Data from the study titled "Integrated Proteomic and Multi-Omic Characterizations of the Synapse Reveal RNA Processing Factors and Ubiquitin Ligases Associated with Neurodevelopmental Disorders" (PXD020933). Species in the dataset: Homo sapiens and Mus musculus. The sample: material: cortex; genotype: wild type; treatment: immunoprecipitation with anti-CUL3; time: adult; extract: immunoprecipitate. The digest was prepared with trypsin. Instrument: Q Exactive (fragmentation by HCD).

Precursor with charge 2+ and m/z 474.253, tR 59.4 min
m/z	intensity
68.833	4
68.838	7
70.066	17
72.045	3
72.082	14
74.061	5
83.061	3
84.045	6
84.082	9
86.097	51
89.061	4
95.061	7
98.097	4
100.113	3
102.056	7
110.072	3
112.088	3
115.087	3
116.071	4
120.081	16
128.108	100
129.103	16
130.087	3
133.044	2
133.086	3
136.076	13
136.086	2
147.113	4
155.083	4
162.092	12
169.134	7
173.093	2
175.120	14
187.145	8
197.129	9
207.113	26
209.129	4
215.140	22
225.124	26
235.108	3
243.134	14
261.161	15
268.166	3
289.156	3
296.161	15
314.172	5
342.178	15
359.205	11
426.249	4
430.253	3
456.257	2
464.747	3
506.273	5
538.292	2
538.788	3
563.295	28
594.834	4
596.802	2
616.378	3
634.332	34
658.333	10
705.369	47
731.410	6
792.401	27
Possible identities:
#1 (+42.01)-ISAAGFPSR: 85%
#2 something unlisted: 15%
Chemical formula: C42H66N12O13 | Calculated mass: 946.4872 Da | Explained intensity: 63% | Bond coverage: 7 of 8 | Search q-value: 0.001 | Observed mass: 946.491 Da | Order not shown by the fragments: P7-S8
Fragment ions: immonium P = 70.066 | immonium L/I = 86.097 | immonium R-NH3 = 112.088 | immonium F = 120.081 | a1 = 128.108 | y1 = 175.120 | a2 = 215.140 | b2-H2O = 225.124 | b2 = 243.134 | b3-H2O = 296.161 | b3 = 314.172 | y3-NH3 = 342.178 | y3 = 359.205 | y4 = 506.273 | y5 = 563.295 | y6 = 634.332 | y7 = 705.369 | y8 = 792.401